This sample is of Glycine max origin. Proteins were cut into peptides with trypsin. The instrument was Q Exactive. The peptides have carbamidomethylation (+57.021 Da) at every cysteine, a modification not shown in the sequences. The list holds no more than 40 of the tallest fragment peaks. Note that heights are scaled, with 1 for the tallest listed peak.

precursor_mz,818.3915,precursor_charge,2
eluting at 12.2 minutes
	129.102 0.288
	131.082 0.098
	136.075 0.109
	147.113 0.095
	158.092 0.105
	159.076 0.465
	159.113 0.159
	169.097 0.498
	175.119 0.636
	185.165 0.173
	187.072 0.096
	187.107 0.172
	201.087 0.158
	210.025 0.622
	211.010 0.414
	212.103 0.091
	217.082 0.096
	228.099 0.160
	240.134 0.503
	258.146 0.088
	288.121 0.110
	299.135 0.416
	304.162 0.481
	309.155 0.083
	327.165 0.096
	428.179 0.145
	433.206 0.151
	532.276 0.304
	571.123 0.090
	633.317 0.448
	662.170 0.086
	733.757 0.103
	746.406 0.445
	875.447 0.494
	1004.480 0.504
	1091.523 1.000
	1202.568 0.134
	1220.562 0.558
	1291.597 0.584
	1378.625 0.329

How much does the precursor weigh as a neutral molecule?
The m/z less the proton mass (1.00728), all multiplied by 2, is 1634.768 Da.

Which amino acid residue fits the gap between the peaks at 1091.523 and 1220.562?
They sit 129.039 apart, and that matches glutamate (E) (residue mass 129.043).

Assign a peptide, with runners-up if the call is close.
VSASAESEELTVEER, probability 99%

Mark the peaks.
175.119 y1; 304.162 y2; 433.206 y3; 532.276 y4; 633.317 y5; 746.406 y6; 875.447 y7; 1004.480 y8; 1091.523 y9; 1220.562 y10; 1291.597 y11; 1378.625 y12; 187.107 b2; 258.146 b3; 158.092 y1-NH3; 1202.568 y10-H2O; 169.097 b2-H2O; 240.134 b3-H2O; 327.165 b4-H2O; 159.113 a2; 131.082 internal SA-CO; 159.076 internal SA; 201.087 internal AE; 217.082 internal ES; 288.121 internal SAE

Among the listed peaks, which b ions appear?
b2 and b3.